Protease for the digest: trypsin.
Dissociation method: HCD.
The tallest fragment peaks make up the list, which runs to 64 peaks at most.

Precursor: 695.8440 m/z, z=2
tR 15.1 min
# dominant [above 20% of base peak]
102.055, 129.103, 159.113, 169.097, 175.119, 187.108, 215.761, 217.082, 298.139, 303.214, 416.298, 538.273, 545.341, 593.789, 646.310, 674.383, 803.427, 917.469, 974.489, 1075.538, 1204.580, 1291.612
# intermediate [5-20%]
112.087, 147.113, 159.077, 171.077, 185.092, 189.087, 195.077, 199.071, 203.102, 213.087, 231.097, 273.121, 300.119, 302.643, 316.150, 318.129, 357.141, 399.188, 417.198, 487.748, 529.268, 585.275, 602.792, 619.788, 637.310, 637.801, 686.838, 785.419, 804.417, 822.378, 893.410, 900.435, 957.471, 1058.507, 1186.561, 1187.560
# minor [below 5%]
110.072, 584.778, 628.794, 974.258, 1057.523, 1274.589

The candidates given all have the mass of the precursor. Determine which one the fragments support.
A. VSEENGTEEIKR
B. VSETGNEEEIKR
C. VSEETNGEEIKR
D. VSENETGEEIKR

Which one? B, VSETGNEEEIKR.

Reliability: 0.99
Annotation:
Imm-E	102.06
Imm-R-NH3	112.09
int TG	159.08
a2	159.11
b2-H2O	169.10
y1	175.12
b2	187.11
int SE-CO	189.09
int SE-H2O	199.07
int ET-CO	203.10
int ET-H2O	213.09
int SE	217.08
int ET	231.10
int TGN	273.12
b3-H2O	298.14
int SET-H2O	300.12
y2	303.21
b3	316.15
int SET	318.13
b4-H2O	399.19
y3	416.30
b4	417.20
y8++	487.75
y9-H2O++	529.27
y9++	538.27
y4	545.34
y10-H2O++	593.79
y10++	602.79
y11-H2O++	637.31
y11-NH3++	637.80
y11++	646.31
y5	674.38
p-H2O++	686.84
y6-H2O	785.42
y6	803.43
y7-NH3	900.44
y7	917.47
y8-NH3	957.47
y8	974.49
y9-H2O	1057.52
y9-NH3	1058.51
y9	1075.54
y10-H2O	1186.56
y10-NH3	1187.56
y10	1204.58
y11-NH3	1274.59
y11	1291.61